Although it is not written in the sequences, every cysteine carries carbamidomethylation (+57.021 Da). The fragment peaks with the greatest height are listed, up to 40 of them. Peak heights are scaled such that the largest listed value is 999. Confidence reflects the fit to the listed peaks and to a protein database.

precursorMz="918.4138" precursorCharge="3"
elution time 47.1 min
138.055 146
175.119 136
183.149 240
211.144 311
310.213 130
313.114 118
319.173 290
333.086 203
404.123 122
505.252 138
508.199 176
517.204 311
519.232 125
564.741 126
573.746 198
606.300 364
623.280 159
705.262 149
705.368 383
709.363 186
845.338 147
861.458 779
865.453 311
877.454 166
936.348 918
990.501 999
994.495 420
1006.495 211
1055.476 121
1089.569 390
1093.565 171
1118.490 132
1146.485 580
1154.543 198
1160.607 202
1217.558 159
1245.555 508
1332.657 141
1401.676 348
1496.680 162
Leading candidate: no peptide assigned
Measured neutral mass: 2752.220 Da

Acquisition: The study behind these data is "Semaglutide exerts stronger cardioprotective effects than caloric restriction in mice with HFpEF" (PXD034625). This sample is of Mus musculus origin. Proteins were proteolysed with trypsin. MS/MS fragmentation: HCD.